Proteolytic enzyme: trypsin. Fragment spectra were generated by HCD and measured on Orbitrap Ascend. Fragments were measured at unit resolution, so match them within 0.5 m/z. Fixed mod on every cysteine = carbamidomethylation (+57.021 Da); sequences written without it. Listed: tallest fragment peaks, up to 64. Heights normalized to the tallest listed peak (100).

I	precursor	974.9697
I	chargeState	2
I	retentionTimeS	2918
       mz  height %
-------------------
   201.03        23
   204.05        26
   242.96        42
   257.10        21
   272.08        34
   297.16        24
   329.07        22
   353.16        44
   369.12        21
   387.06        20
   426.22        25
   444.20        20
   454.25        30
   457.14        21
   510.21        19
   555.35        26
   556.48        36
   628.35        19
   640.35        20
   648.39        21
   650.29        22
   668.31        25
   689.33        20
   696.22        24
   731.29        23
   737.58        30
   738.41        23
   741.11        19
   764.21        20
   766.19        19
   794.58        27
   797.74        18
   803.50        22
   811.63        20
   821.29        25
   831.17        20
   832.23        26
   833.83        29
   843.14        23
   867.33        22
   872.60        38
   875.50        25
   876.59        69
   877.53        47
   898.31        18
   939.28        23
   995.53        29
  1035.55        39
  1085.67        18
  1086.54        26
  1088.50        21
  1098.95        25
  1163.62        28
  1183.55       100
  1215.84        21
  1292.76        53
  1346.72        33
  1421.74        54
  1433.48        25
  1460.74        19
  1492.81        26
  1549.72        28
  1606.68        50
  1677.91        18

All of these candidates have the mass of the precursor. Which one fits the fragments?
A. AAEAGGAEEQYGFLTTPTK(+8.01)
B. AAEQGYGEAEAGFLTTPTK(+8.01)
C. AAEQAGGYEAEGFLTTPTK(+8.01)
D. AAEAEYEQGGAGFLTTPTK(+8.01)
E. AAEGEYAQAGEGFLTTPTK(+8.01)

Candidate A, AAEAGGAEEQYGFLTTPTK(+8.01).

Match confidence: 99%
Ions assigned: b3 (272.08); y3 (353.16); y4 (454.25); b6 (457.14); b7-H2O (510.21); y5 (555.35); y6 (668.31); y8 (872.60); y9 (1035.55); y10 (1163.62); y11 (1292.76); y12 (1421.74); y13 (1492.81); y14 (1549.72); y15 (1606.68); y16 (1677.91)